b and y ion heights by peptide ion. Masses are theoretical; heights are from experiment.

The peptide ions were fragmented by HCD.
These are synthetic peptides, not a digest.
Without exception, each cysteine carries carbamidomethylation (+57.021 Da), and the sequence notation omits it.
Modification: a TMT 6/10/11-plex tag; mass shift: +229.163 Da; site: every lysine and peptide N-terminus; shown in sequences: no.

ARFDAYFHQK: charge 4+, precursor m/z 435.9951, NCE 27
229.158 30 b2++
252.671 60 y2++
321.200 160 y3++
360.206 230 b4++
376.276 500 y1+
394.734 50 y4++
395.724 60 b5++
413.215 170 b8+++
455.902 180 b9+++
476.266 40 y5++
477.256 330 b6++
504.334 629 y2+
511.785 120 y6++
550.790 999 b7++
569.298 20 y7++
619.319 300 b8++
641.393 40 y3+
953.504 50 b6+
1100.573 60 b7+

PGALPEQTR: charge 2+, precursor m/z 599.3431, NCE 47
175.119 619 y1+
276.167 120 y2+
327.223 10 b1+
384.244 340 b2+
404.225 310 y3+
455.282 999 b3+
533.268 30 y4+
568.366 689 b4+
630.321 250 y5+
665.418 10 b5+
743.405 60 y6+
794.461 90 b6+
814.442 30 y7+
871.463 60 y8+
922.520 10 b7+

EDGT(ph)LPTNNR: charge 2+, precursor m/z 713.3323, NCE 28
175.119 140 y1+
289.162 90 y2+
359.213 160 b1+
403.205 50 y3+
474.240 529 b2+
504.252 40 y4+
531.261 60 b3+
601.305 999 y5+
712.275 100 b4+
714.389 999 y6+
825.359 70 b5+
952.425 120 y8+
1137.503 40 b8+

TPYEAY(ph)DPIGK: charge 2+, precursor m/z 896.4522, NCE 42
331.218 649 b1+
376.276 250 y1+
428.271 20 b2+
433.297 719 y2+
546.381 100 y3+
591.334 100 b3+
643.434 999 y4+
720.377 170 b4+
758.461 80 y5+
791.414 70 b5+
1001.491 10 y6+
1034.443 20 b6+
1072.528 20 y7+
1149.470 70 b7+
1461.686 10 y10+

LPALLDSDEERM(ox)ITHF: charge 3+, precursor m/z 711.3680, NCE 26
166.086 75 y1+
303.145 800 y2+
343.254 412 b1+
404.193 287 y3+
410.710 150 y6++
475.232 112 y7++
511.344 62 b3+
517.277 37 y4+
539.753 250 y8++
624.428 237 b4+
640.782 625 y10++
664.312 25 y5+
698.296 50 y11++
734.896 62 b11++
737.512 75 b5+
808.414 100 b12++
852.539 300 b6+
864.956 400 b13++
895.425 275 y15++
915.479 999 b14++
984.009 50 b15++
1054.598 100 b8+
1078.499 25 y8+
1183.641 37 b9+

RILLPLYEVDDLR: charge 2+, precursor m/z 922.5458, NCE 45
175.119 549 y1+
288.203 999 y2+
386.271 200 b1+
403.230 120 y3+
468.334 60 b6++
499.355 40 b2+
518.257 10 y4+
549.865 30 b7++
612.439 70 b3+
614.387 30 b8++
617.325 40 y5+
725.523 60 b4+
822.576 20 b5+
909.431 10 y7+
935.660 50 b6+
1098.724 10 b7+
1119.568 40 y9+
1227.766 20 b8+
1232.652 20 y10+
1345.736 10 y11+
1441.862 20 b10+
1458.820 10 y12+
1556.889 20 b11+

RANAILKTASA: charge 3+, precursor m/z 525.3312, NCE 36
177.087 772 y2+
193.639 159 b1++
229.158 91 b2++
248.124 68 y3+
286.179 318 b3++
321.698 590 b4++
349.172 68 y4+
378.240 840 b5++
434.782 477 b6++
457.308 999 b2+
502.321 431 y8++
571.351 68 b3+
613.411 885 b7++
642.388 227 b4+
663.935 409 b8++
699.453 318 b9++
706.430 681 y5+
755.473 272 b5+
819.514 727 y6+
868.557 136 b6+
932.598 136 y7+
1188.715 45 y10+

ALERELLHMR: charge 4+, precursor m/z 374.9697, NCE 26
175.119 260 y1+
222.113 490 y3++
278.655 20 y4++
301.207 180 b1+
306.159 889 y2+
318.848 60 y7+++
335.197 20 y5++
350.221 120 b4++
397.906 90 b8+++
399.557 20 y9+++
414.291 100 b2+
414.742 729 b5++
443.218 629 y3+
471.285 999 b6++
477.769 20 y7++
527.827 999 b7++
542.290 50 y8++
543.334 60 b3+
556.302 60 y4+
596.356 70 b8++
598.832 90 y9++
941.562 40 b6+

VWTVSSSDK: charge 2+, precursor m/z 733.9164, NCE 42
329.239 999 b1+
376.276 819 y1+
491.303 110 y2+
515.318 330 b2+
578.335 110 y3+
616.366 290 b3+
665.367 110 y4+
715.434 90 b4+
752.399 220 y5+
802.466 50 b5+
851.467 90 y6+
889.498 10 b6+
952.515 80 y7+
1091.557 30 b8+
1138.594 70 y8+

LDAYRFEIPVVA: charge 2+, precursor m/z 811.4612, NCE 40
189.123 220 y2+
343.254 250 b1+
385.245 80 y4+
458.281 579 b2+
498.279 100 b6++
529.318 270 b3+
562.801 999 b7++
619.343 140 b8++
667.869 509 b9++
692.382 190 b4+
717.403 230 b10++
1124.594 280 b7+
1164.641 160 y10+
1237.678 90 b8+

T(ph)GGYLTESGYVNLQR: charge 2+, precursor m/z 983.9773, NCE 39
175.119 999 y1+
303.178 250 y2+
411.184 200 b1+
416.262 230 y3+
468.206 40 b2+
525.227 100 b3+
530.305 170 y4+
629.373 140 y5+
688.290 150 b4+
792.436 100 y6+
801.375 110 b5+
849.458 300 y7+
936.490 609 y8+
1065.532 280 y9+
1166.580 460 y10+
1279.664 230 y11+
1442.727 80 y12+
1499.749 70 y13+
1556.770 320 y14+

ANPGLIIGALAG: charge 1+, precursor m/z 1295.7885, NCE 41
301.207 589 b1+
415.250 949 b2+
512.303 140 b3+
569.324 999 b4+
682.409 849 b5+
795.493 270 b6+
908.577 80 b7+
965.598 100 b8+
1036.635 30 b9+